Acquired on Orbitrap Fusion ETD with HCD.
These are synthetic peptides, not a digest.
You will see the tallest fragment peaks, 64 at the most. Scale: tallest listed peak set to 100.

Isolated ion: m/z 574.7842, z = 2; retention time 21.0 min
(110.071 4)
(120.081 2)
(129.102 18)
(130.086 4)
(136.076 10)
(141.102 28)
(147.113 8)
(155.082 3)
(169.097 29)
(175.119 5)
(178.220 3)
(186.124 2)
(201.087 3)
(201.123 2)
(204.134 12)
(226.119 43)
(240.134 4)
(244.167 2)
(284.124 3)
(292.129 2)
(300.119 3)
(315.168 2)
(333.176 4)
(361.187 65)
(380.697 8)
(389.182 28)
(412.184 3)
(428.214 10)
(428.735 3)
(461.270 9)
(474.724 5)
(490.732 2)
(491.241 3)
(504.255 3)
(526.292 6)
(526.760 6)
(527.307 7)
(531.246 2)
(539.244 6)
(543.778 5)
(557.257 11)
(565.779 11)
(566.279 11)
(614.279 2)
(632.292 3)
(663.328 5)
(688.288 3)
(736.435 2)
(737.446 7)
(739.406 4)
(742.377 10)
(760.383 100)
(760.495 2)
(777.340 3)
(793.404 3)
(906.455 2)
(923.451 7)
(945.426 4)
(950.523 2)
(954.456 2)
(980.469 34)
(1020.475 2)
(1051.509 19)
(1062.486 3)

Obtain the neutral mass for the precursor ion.
Multiplying (m/z − 1.00728) by 2 gives a neutral mass of 1147.554 Da.

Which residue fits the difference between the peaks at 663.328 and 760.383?
Gap 97.055: proline (P), residue mass 97.053.

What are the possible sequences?
PAGYPSDKEGK (0.99)

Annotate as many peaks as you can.
y(1) at 147.113, y(2) at 204.134, y(3) at 333.176, y(4) at 461.270, y(6) at 663.328, y(7) at 760.383, y(7)^2 at 380.697, y(8) at 923.451, y(9) at 980.469, y(9)^2 at 490.732, y(10) at 1051.509, b(2) at 169.097, b(3) at 226.119, b(4) at 389.182, b(7) at 688.288, b(9) at 945.426, y(1)-H2O at 129.102, y(1)-NH3 at 130.086, y(2)-H2O at 186.124, y(3)-H2O at 315.168, y(7)-H2O at 742.377, a(2) at 141.102, a(4) at 361.187, parent-H2O^2 at 565.779, parent-NH3^2 at 566.279, internal AGY at 292.129, internal PSD at 300.119, internal PSDK at 428.214, internal PSDKE at 557.257, internal PSDKEG at 614.279, imm. Y at 136.076

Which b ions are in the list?
b2, b3, b4, b7 and b9.

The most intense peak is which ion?
The signal at m/z 760.383 corresponds to y(7), namely the last 7 residues (PSDKEGK), charge 1+.

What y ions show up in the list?
y1, y2, y3, y4, y6, y7, y8, y9 and y10.

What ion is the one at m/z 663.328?
The signal at m/z 663.328 is annotated y(6): the last 6 residues (SDKEGK), charge 1+.